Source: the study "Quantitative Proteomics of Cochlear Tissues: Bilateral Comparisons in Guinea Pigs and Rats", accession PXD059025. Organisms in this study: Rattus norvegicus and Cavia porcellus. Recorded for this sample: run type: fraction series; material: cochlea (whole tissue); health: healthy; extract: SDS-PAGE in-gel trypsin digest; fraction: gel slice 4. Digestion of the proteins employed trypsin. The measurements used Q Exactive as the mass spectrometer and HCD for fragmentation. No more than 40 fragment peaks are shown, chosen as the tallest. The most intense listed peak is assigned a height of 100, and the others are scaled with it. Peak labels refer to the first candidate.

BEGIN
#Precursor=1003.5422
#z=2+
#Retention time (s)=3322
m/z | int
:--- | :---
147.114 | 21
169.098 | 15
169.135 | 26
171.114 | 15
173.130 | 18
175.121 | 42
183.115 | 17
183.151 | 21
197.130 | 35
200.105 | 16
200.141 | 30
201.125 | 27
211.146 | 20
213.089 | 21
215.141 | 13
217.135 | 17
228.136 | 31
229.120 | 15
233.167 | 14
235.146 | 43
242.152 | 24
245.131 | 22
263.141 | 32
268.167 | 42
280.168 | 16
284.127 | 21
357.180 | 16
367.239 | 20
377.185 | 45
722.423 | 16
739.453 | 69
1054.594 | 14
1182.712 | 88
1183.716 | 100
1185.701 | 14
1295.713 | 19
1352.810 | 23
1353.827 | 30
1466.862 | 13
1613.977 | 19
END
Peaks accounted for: y1 at 175.121, y11 at 1295.713, b2 at 242.152
Ranked matches:
* QLSPDAVAQLAFQMAFLR (60%)